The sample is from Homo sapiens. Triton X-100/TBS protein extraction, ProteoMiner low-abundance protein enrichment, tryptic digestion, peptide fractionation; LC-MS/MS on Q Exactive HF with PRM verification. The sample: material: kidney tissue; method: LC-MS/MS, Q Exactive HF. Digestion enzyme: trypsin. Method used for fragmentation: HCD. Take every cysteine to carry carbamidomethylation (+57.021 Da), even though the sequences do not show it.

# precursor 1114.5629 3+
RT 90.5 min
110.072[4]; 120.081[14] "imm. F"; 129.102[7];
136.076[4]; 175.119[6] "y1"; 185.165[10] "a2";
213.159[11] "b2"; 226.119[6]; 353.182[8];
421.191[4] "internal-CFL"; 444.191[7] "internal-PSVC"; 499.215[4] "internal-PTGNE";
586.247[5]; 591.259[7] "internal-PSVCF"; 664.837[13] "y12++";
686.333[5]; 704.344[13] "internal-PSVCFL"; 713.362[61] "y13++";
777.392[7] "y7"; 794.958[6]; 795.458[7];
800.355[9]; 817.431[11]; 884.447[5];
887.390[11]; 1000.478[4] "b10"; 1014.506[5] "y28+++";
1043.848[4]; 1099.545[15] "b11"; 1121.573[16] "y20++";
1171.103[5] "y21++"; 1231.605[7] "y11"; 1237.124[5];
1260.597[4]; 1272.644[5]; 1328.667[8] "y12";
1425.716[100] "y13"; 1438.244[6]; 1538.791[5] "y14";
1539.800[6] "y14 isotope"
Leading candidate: VISPTGNEAMVPSVCFLIPPPNKDAIEMASR as its M+1 isotope
How sure: 90%
PTMs: only the fixed ones
Matched intensity: 75%
Bond coverage: 10 of 30
From protein: Microtubule-actin cross-linking factor 1, isoforms 1/2/3/4/5 (MACF1, Q9UPN3)
Position in protein: 905-935
Organism: Homo sapiens
Observed mass: 3340.667 Da (M+1 peak)